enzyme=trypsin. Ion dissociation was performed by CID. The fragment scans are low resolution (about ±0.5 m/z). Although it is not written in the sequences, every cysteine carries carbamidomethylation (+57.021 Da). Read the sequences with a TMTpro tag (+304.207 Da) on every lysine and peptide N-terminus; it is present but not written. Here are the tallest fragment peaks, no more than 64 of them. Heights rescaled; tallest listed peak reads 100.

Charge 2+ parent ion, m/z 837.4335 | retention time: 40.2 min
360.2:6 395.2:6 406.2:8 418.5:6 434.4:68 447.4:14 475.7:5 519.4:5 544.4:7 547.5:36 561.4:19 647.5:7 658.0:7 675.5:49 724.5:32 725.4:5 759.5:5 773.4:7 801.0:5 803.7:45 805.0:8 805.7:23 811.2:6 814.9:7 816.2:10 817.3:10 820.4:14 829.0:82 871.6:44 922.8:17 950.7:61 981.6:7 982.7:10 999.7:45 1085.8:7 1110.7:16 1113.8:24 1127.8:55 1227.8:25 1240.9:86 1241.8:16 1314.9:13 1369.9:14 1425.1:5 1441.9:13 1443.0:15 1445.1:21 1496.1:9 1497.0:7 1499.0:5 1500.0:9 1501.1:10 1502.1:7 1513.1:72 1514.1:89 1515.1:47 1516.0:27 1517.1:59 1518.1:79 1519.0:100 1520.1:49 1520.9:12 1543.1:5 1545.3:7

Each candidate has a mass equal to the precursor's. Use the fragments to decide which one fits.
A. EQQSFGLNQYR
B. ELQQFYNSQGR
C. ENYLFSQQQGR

B, peptide ELQQFYNSQGR.

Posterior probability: 99%
Annotated peaks: 447.4 [y4] | 561.4 [y5] | 724.5 [y6] | 871.6 [y7] | 999.7 [y8] | 1127.8 [y9] | 1240.9 [y10] | 434.4 [b1] | 547.5 [b2] | 675.5 [b3] | 803.7 [b4] | 950.7 [b5] | 1113.8 [b6] | 1227.8 [b7] | 1314.9 [b8] | 1443.0 [b9] | 1500.0 [b10] | 544.4 [y5-NH3] | 981.6 [y8-H2O] | 1110.7 [y9-NH3] | 519.4 [a2] | 647.5 [a3] | 1085.8 [a6] | 725.4 [y6 iso1] | 1241.8 [y10 iso1] | 1501.1 [b10 iso1]